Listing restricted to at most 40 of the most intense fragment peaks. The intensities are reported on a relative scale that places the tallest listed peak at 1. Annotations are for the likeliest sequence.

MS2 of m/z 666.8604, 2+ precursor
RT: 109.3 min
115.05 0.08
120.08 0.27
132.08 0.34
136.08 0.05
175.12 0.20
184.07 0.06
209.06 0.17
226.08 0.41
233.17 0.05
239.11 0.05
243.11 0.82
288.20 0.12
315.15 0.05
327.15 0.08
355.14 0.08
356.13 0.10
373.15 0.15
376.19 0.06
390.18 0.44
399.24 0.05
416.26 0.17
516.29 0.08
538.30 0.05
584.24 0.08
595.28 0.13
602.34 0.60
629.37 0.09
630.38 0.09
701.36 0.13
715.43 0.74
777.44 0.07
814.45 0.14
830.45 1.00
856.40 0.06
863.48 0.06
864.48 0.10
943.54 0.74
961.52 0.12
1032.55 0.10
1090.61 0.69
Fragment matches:
- 830.45: y6
- 243.11: b2
- 715.43: y5
- 943.54: y7
- 1090.61: y8
- 602.34: y4
- 390.18: b3
- 226.08: b2-NH3
- 120.08: F immonium
- 175.12: y1
- 416.26: y3
- 373.15: b3-NH3
- 288.20: y2
- 376.19: int(FLD)
- 315.15: int(WQ)
- 399.24: y3-NH3
Interpretation: NQFLDIWQLR
Conf.: near certain
Monoisotopic mass: 1331.6986 Da
Protein's organism: Homo sapiens
Order not fixed by the main ion series: N1-Q2
Apparently also in the isolation window: THNLEPYFESFINNLR/3 at m/z 665.33, with b2 239.11, y4 516.29, b5 595.28, y5 629.37, y7 863.48

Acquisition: The sample analysed here came from Homo sapiens. Digestion: trypsin. Data were collected with HCD fragmentation on Orbitrap Eclipse.